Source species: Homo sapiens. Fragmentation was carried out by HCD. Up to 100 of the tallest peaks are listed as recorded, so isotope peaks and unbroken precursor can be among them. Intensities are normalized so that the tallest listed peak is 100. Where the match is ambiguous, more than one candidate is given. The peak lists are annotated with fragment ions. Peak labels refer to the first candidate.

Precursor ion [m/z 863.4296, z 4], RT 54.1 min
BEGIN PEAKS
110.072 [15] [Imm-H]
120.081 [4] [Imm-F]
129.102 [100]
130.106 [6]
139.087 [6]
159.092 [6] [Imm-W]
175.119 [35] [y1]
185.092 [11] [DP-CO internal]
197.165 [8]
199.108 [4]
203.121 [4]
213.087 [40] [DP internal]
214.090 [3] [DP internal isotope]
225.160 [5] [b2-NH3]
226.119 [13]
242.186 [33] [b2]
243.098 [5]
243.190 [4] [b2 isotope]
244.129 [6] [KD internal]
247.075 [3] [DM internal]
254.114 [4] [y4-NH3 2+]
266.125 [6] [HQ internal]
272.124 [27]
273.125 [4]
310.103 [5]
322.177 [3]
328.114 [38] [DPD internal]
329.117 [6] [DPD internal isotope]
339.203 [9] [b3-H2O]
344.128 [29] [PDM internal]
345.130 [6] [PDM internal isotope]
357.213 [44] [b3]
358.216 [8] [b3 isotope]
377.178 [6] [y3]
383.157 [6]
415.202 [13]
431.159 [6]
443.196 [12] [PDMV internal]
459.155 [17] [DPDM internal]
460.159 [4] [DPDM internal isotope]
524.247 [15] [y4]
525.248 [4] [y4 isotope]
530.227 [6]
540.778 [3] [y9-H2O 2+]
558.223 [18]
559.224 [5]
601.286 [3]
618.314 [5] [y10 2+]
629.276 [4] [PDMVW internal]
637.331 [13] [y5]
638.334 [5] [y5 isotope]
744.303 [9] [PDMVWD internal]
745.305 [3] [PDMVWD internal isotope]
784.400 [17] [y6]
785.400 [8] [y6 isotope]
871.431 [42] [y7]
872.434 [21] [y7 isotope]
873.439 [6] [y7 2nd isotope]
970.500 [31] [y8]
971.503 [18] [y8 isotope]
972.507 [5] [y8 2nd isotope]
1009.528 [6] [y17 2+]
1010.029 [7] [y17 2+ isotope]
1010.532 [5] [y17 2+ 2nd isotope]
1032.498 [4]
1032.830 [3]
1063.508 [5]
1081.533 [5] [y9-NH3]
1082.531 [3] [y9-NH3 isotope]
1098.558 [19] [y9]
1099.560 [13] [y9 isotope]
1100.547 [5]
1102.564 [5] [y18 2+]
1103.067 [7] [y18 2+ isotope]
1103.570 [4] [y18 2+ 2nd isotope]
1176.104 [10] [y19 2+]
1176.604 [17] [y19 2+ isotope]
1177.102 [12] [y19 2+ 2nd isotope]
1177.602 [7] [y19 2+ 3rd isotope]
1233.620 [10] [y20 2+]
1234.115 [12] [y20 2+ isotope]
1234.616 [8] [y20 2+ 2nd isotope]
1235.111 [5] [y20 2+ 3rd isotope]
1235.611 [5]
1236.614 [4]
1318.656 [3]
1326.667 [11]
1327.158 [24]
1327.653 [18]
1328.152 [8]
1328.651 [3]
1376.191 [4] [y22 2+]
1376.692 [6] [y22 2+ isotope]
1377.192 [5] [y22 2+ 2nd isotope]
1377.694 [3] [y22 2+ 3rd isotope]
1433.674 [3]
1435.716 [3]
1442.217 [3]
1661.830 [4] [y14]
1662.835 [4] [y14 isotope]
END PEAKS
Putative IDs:
1. LKDPDMVWDFWSLRPESLHQVSFLFSDR, high
PTMs: none | Formula: C160H232N40O44S | Calculated monoisotopic mass: 3449.6867 Da | Mass error: +0.8 ppm | Cleavages seen: 17 of 27 | Source protein: Catalase (CAT, P04040) | Taxon: Homo sapiens | Residues the ladder does not order: L1-K2, P4-M6, V7-W8, S12-R14, P15-L18, S26-D27